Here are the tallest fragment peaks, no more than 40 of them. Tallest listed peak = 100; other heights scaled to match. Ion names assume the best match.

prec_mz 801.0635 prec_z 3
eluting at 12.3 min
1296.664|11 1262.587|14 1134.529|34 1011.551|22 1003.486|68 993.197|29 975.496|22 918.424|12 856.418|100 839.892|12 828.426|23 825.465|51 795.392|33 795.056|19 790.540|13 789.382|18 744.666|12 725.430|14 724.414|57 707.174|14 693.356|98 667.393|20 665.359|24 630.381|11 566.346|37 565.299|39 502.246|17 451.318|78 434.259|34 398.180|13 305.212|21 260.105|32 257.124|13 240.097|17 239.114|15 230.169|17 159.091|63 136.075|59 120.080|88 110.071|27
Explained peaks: 451.318 y1 +K(+304.21), 566.346 y2 +N(+0.98), 667.393 y3 +T, 724.414 y4 +G, 825.465 y5 +T, 1011.551 y6 +W, 434.259 b1 +(+304.21)-E, 565.299 b2 +M, 693.356 b3 +Q, 856.418 b4 +Y, 1003.486 b5 +F, 1134.529 b6 +M, 1262.587 b7 +Q, 665.359 a3, 828.426 a4, 975.496 a5, 795.056 parent-H2O(3+), 795.392 parent-NH3(3+), 257.124 internal-QQ, 260.105 internal-MQ, 120.080 immonium F, 136.075 immonium Y, 159.091 immonium W, 305.212 whole tag
Top candidate: (+304.21)-EMQYFMQQWTGTN(+0.98)K(+304.21)
Confidence: very strong
Mods: a TMTpro tag on the N-terminus, deamidation on N13 and a TMTpro tag on K14 | Formula: C95[13C]14H163N21[15N]4O31S2 | Mass error: -2.2 ppm | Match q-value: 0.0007 | Protein match: Microtubule-associated protein 1B (MAP1B, P46821) | Residues: 433-446

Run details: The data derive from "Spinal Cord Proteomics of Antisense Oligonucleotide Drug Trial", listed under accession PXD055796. Taxon: Homo sapiens. Sample details: run type: fraction series; material: spinal cord tissue; extract: high-pH reversed-phase peptide fraction; fraction: 05. Digestion enzyme: trypsin. Recorded with HCD fragmentation (instrument: Orbitrap Astral).